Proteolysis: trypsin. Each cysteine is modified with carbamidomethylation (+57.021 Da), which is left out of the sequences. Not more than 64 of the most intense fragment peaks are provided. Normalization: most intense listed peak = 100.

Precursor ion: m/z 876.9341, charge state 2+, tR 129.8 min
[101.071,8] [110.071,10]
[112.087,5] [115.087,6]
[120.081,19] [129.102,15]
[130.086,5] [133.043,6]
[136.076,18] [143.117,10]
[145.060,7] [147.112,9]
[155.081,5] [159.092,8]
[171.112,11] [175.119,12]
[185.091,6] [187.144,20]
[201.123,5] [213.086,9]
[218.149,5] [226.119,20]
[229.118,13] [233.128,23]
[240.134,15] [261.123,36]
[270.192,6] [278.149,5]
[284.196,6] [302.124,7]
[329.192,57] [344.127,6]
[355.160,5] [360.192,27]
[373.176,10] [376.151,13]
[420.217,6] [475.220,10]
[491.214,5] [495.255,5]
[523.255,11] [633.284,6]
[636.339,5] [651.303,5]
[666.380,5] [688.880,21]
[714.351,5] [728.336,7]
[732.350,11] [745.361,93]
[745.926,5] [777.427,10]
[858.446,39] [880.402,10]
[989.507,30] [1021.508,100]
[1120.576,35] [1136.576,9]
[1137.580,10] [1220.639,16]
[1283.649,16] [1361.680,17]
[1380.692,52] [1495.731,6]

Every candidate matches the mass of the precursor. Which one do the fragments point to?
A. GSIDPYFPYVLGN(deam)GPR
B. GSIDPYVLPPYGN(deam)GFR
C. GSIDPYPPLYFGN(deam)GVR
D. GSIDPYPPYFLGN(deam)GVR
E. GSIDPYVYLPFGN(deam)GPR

Choice E, GSIDPYVYLPFGN(deam)GPR. Matched fragment ions of the b and y series: 9 for A, 10 for B, 8 for C, 8 for D and 12 for E.

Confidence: 0.98
Peak labels: 112.087 [Imm-R-NH3], 120.081 [Imm-F], 136.076 [Imm-Y], 145.060 [b2], 155.081 [internal GP], 175.119 [y1], 185.091 [internal DP-CO], 201.123 [internal SI], 213.086 [internal DP], 229.118 [internal ID], 233.128 [internal PY-CO], 240.134 [b3-H2O], 261.123 [internal PY], 329.192 [y3], 355.160 [b4-H2O], 360.192 [internal PYV], 376.151 [internal DPY], 475.220 [internal DPYV], 523.255 [internal PYVY], 633.284 [b6], 636.339 [internal PYVYL], 714.351 [b7-H2O], 728.336 [y7-NH3], 732.350 [b7], 745.361 [y7], 858.446 [y8], 1021.508 [y9], 1120.576 [y10], 1283.649 [y11], 1380.692 [y12], 1495.731 [y13]